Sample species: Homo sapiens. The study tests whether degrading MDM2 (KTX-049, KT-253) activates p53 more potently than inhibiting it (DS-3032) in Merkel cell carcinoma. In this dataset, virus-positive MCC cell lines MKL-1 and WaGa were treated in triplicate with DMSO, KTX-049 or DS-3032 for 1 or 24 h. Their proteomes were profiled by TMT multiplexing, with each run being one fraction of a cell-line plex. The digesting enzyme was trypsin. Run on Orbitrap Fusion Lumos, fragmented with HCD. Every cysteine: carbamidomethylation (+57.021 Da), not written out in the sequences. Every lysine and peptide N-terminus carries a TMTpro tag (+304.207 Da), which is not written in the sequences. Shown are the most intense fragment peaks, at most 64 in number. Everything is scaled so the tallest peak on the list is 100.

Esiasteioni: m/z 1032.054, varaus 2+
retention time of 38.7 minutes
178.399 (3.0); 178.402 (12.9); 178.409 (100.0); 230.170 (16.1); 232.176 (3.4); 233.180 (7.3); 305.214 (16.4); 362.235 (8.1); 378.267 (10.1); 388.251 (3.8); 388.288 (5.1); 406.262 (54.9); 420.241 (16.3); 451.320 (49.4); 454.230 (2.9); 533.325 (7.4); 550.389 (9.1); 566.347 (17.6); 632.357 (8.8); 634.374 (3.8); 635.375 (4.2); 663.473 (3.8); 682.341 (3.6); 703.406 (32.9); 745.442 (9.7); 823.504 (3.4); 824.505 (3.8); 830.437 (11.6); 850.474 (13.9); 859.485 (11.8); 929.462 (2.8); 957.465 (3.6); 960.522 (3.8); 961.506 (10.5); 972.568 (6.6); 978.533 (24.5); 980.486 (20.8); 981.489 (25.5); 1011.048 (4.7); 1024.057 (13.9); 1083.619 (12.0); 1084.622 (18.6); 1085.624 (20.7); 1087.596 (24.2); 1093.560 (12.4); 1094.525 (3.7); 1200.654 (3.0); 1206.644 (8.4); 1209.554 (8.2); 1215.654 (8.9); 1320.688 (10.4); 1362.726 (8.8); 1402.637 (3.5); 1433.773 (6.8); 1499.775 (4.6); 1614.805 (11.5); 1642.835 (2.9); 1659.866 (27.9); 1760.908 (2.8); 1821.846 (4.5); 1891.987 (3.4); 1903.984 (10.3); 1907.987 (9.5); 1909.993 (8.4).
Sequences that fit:
  DITGSSDPYCIVK (near certain, 99%)
Modified residues: only the fixed ones
Molecular formula: C78[13C]14H149N17[15N]4O29S
Calculated mass: 2062.0902 Da
Order taken from the database: G4-D7, P8-Y9
Explained peaks: intact tag at 305.21 | b1 at 420.24 | y1 at 451.32 | b2 at 533.33 | y2 at 550.39 | b3 at 634.37 | y3 at 663.47 | y4 at 823.50 | b7 at 980.49 | b7 M+1 at 981.49 | y6 at 1083.62